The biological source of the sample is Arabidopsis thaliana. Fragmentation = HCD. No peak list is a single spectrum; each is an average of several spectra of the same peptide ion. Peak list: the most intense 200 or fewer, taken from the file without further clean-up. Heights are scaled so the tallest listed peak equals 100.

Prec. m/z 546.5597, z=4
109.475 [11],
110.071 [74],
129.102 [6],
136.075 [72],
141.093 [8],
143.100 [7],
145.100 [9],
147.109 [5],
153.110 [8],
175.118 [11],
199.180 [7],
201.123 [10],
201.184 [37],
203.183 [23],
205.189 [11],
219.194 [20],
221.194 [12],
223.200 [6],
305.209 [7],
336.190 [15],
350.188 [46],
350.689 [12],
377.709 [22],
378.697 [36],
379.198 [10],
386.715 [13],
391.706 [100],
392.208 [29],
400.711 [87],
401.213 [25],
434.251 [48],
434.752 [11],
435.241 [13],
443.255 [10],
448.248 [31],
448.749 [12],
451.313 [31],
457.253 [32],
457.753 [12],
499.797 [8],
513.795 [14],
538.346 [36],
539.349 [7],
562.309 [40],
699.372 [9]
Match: (itraq8)-EQHTLIIYDDLSK(itraq8)
Match confidence: high
PTMs: an iTRAQ 8-plex tag on the N-terminus and an iTRAQ 8-plex tag on K13
Molecular formula: C84[13C]14H159N23[15N]2O30
Theoretical neutral mass: 2182.2095 Da
Share of listed intensity explained: 70%
Taxon: Arabidopsis thaliana
Order not shown by the fragments: I7-L11
Interpreted peaks: 110.071 [imm. H], 136.075 [imm. Y], 201.123 [int. LS], 305.209 [intact tag], 350.188 [b3^2], 350.689 [b3^2 13C], 391.706 [b4-H2O^2], 392.208 [b4-H2O^2 13C], 400.711 [b4^2], 401.213 [b4^2 13C], 434.251 [b1], 448.248 [b5-H2O^2], 448.749 [b5-H2O^2 13C], 451.313 [y1], 457.253 [b5^2], 457.753 [b5^2 13C], 513.795 [b6^2], 538.346 [y2], 539.349 [y2 13C], 562.309 [b2], 699.372 [b3]